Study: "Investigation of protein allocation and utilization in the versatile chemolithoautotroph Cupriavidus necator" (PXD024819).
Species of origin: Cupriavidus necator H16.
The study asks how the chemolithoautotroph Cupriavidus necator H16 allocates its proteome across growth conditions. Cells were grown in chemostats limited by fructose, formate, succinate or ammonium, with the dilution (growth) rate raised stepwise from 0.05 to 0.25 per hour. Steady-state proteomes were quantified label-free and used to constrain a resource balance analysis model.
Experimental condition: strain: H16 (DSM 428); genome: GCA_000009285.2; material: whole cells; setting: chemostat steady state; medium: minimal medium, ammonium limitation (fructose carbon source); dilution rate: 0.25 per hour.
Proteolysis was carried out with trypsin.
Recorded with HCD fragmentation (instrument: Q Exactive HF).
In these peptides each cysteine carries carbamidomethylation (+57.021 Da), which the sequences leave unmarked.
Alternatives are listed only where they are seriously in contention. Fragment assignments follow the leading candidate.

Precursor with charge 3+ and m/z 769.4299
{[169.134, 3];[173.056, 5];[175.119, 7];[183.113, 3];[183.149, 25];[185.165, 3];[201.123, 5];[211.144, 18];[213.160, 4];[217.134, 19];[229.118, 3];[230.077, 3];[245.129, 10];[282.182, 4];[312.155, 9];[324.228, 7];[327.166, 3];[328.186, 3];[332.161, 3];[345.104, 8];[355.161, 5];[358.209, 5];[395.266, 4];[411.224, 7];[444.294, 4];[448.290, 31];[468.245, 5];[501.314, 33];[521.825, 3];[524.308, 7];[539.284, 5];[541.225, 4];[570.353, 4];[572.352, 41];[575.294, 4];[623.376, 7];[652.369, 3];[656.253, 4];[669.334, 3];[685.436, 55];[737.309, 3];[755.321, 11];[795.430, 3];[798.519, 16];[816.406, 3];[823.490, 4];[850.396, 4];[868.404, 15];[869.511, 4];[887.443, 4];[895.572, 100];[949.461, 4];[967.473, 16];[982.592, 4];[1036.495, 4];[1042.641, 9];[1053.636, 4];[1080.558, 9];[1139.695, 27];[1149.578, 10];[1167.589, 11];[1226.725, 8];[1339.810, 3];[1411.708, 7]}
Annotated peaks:
175.119	y1 +R
444.294	y4 +AVV
501.314	y5 +G
572.352	y6 +A
685.436	y7 +L
798.519	y8 +I
895.572	y9 +P
448.290	y9^2+
1042.641	y10 +F
521.825	y10^2+
1139.695	y11 +P
570.353	y11^2+
1226.725	y12 +S
1339.810	y13 +L
173.056	b2 +GD
230.077	b3 +G
345.104	b4 +D
541.225	b6 +PV
656.253	b7 +D
755.321	b8 +V
868.404	b9 +L
967.473	b10 +V
1080.558	b11 +L
1167.589	b12 +S
1411.708	b14 +PF
737.309	b8-18
850.396	b9-18
949.461	b10-18
1149.578	b12-18
183.113	LS-18 internal
183.149	PI-28 internal
185.165	VL-28 internal
201.123	LS internal
211.144	PI internal
213.160	VL internal
217.134	PF-28 internal
245.129	PF internal
312.155	DPV internal
324.228	PIL internal
328.186	DVL internal
332.161	SPF internal
395.266	PILA internal
411.224	PVDV internal
524.308	PVDVL internal
623.376	PVDVLV internal
Match: GDGDPVDVLVLSPFPILAGAVVR
Confidence: 0.99
Close rivals: none close
Mods: none
Formula: C106H172N26O31
Precursor error: -0.1 ppm
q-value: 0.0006
Organism: Cupriavidus necator
Specificity: one end was not made by the enzyme
Order not shown by the fragments: G1-D2, P5-V6, A20-V22